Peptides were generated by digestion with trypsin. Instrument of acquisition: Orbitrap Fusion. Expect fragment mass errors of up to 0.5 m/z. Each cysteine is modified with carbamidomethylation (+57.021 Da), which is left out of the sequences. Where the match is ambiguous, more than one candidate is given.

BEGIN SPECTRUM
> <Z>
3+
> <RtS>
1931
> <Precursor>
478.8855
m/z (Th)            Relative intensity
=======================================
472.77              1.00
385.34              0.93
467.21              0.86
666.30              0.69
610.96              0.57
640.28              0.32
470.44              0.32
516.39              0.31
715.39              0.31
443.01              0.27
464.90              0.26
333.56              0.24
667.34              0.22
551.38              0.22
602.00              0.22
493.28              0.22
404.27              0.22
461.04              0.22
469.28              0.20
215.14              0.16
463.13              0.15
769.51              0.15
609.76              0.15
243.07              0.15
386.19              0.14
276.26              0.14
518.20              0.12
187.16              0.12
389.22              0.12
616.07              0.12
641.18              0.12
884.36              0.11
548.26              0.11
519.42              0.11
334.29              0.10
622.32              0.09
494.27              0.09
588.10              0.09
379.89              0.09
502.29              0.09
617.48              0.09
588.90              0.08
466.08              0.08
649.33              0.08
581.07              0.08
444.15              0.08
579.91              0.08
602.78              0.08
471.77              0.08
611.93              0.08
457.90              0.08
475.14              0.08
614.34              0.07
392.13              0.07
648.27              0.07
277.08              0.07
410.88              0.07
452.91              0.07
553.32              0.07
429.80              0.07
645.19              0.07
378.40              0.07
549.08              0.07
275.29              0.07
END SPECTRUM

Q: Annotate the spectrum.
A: y2+ = 275.29; y3+ = 404.27; y4+ = 551.38; y4++ = 276.26; y5+ = 666.30; y5++ = 333.56; y7++ = 471.77; b3+ = 378.40; b4+ = 493.28; b5+ = 640.28; b6+ = 769.51; b6++ = 385.34; b7+ = 884.36; b7++ = 443.01; b8++ = 516.39; b9++ = 581.07; y5-H2O+ = 648.27; b4-H2O+ = 475.14; b4+ isotope = 494.27; b5+ isotope = 641.18; y5+ isotope = 667.34

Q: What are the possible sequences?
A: YTIDFEDFEQK
Est. probability: 98%

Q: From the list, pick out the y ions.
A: y2, y3, y4, y5 and y7.

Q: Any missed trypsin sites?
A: There are none.

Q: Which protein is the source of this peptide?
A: cysteine-S-conjugate beta-lyase (B2M23_08260, A0AAC9W309), residues 147 to 157; the same sequence is also encoded elsewhere (other genes: 1).

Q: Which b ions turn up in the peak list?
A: b3, b4, b5, b6, b7, b8 and b9.